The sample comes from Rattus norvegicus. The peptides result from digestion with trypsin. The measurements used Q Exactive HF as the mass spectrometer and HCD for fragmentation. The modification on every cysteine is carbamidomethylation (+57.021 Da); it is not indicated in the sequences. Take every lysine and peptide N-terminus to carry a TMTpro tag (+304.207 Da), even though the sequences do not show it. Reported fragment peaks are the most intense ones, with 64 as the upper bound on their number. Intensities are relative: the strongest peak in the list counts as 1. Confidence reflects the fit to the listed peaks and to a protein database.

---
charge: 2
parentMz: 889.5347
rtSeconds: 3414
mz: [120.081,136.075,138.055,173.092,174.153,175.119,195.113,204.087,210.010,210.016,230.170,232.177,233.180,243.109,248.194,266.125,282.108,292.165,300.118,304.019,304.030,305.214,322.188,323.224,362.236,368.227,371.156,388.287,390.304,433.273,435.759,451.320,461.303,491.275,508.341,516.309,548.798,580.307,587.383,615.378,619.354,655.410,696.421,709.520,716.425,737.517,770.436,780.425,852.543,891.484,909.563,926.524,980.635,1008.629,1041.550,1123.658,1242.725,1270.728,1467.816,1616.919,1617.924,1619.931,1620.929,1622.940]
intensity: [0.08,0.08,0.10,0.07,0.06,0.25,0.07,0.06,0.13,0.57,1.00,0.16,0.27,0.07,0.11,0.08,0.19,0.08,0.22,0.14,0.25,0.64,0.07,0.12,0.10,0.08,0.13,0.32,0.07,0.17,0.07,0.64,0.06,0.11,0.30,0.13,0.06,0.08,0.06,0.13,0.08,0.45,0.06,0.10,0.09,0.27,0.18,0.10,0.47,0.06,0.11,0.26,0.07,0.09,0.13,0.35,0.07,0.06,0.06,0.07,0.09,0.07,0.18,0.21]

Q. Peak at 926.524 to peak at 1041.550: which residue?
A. The residue mass of aspartate (D) is 115.027, which matches the gap of 115.026.

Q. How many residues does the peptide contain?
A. 8 residues long.

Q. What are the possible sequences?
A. KDGVDFGK (0.99)

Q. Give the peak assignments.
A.
ion	m/z
y1	451.320
y2	508.341
y3	655.410
y4	770.436
y6	926.524
y7	1041.550
b1	737.517
b2	852.543
b3	909.563
b4	1008.629
b5	1123.658
b6	1270.728
a1	709.520
a4	980.635
a6	1242.725
immonium F	120.081
cleaved tag	305.214

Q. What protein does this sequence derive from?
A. Fructose-bisphosphate aldolase B (Aldob, P00884), residues 140 to 147.

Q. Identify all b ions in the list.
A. b1, b2, b3, b4, b5 and b6.

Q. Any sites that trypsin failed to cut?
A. 1: after K1.